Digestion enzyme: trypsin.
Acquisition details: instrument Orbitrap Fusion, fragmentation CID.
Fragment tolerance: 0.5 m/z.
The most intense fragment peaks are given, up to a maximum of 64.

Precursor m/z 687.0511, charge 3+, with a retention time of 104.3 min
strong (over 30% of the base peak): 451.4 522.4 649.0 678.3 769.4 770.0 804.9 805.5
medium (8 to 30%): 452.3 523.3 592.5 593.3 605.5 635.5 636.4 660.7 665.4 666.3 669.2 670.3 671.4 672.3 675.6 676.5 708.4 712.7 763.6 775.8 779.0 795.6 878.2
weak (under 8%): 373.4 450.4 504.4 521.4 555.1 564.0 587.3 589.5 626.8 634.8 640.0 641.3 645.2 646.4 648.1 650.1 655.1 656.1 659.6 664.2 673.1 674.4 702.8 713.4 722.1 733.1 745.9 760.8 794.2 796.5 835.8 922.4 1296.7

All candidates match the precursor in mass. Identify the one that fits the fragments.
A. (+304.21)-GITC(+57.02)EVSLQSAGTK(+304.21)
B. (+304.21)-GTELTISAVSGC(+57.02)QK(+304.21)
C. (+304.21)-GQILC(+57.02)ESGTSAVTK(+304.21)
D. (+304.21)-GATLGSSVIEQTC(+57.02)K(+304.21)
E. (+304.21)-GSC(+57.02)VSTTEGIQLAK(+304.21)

E
The b and y ion matches total 2 for A, 4 for B, 4 for C, 6 for D and 9 for E.

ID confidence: 0.99
Fragment ions: 769.4 b12++; 522.4 y2; 451.4 y1; 649.0 b10++; 804.9 b13++; 635.5 y3; 592.5 b9++; 763.6 y4; 523.3 y2 isotope; 712.7 b11++; 452.3 y1 isotope; 708.4 b4; 636.4 y3 isotope; 1296.7 b10; 564.0 b8++; 640.0 b10-H2O++; 504.4 y2-H2O